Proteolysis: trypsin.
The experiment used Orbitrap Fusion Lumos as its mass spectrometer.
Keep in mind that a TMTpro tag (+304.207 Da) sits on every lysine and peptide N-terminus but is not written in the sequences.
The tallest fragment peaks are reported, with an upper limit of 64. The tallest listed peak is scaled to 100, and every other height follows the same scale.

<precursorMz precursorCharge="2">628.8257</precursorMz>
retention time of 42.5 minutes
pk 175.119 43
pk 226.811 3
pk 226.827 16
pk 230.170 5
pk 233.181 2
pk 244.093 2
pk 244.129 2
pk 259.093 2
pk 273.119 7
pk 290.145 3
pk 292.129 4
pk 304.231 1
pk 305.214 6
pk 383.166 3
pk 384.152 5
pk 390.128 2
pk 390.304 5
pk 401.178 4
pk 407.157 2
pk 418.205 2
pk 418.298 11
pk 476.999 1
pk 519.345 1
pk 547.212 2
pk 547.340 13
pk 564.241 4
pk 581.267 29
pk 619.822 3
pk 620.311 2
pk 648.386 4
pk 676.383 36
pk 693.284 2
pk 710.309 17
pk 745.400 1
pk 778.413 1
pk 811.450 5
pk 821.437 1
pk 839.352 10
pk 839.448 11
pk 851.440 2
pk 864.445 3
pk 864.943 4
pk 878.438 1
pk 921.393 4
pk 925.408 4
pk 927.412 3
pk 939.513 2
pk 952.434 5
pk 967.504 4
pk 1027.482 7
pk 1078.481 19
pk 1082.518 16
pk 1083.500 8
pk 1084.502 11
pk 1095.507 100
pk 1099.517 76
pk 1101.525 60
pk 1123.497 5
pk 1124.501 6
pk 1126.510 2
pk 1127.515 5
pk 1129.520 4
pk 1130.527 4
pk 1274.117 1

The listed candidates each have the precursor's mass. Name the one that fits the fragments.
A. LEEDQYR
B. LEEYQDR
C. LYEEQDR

B
Matched b and y ions: 8 for A, 11 for B and 8 for C.

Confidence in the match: very high, 99%
Annotation: 175.119 is y1, 290.145 is y2, 418.205 is y3, 581.267 is y4, 710.309 is y5, 839.352 is y6, 418.298 is b1, 547.340 is b2, 676.383 is b3, 839.448 is b4, 967.504 is b5, 273.119 is y2-NH3, 401.178 is y3-NH3, 564.241 is y4-NH3, 693.284 is y5-NH3, 821.437 is b4-H2O, 390.304 is a1, 519.345 is a2, 648.386 is a3, 811.450 is a4, 939.513 is a5, 619.822 is prec-H2O^2+, 620.311 is prec-NH3^2+, 407.157 is internal YQD, 305.214 is intact tag